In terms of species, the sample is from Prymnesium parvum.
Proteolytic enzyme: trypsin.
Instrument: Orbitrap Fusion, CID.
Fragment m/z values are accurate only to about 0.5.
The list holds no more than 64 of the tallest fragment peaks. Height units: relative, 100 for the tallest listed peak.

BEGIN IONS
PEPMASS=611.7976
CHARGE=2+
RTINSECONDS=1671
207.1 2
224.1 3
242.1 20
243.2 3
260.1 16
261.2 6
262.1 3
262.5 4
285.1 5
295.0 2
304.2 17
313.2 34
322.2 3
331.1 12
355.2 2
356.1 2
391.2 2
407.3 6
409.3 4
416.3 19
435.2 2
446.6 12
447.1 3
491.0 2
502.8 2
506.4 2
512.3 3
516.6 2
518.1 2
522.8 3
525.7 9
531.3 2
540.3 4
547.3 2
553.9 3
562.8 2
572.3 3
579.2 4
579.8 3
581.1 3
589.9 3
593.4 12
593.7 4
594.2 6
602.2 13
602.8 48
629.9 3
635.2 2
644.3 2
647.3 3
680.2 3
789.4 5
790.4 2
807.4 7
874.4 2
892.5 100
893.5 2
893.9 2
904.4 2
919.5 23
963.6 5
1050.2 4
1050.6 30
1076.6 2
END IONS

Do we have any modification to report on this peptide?
The answer is no.

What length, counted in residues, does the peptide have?
It has 12 residues.

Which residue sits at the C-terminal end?
Lysine (K).

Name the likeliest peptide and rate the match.
1. TASAPDTYPATK	confident

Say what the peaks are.
892.5 y_8, 602.8 prec-H2O++, 313.2 b_4-H2O, 1050.6 y_10, 242.1 b_3-H2O, 416.3 y_4, 260.1 b_3, 446.6 y_8++, 331.1 b_4, 525.7 y_10++, 807.4 b_8, 963.6 y_9, 789.4 b_8-H2O, 579.2 y_5, 893.5 y_8 isotope, 790.4 b_8-H2O isotope, 874.4 y_8-H2O, 644.3 b_7, 904.4 b_9, 1076.6 b_11